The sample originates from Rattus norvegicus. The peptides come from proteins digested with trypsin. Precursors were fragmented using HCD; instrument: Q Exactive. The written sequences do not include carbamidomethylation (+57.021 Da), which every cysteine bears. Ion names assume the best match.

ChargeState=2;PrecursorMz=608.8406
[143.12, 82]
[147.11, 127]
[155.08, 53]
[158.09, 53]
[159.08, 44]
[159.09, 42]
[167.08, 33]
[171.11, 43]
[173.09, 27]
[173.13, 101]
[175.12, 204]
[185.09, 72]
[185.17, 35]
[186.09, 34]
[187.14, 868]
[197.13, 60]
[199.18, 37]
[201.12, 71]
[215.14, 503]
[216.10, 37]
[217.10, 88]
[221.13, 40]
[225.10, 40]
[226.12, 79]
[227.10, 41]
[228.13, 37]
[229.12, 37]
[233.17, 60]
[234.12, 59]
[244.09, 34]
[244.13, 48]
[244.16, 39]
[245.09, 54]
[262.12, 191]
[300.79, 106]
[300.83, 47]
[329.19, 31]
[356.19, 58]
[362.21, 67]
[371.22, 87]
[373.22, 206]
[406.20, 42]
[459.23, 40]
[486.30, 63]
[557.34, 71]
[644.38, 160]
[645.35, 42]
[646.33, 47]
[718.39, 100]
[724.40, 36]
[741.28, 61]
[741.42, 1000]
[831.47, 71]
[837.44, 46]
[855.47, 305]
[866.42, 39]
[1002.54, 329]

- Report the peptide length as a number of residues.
  Residues: 11.

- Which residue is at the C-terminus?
  Arginine, i.e. R.

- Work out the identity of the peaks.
  158.09 = y1-NH3; 159.08 = internal SA; 167.08 = internal PS-H2O; 175.12 = y1; 185.09 = internal PS; 187.14 = a2; 197.13 = b2-H2O; 215.14 = b2; 234.12 = internal FN-CO; 262.12 = internal FN; 356.19 = y3-NH3; 362.21 = b3; 371.22 = y7++; 373.22 = y3; 486.30 = y4; 557.34 = y5; 644.38 = y6; 724.40 = y7-NH3; 741.42 = y7; 855.47 = y8; 1002.54 = y9

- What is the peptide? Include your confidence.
  TLFNPSALPTR, firm, 99%

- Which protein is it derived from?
  Cationic amino acid transporter 2 (Slc7a2, B5D5N9), residues 477 to 487; number of other genes with the same peptide: 1.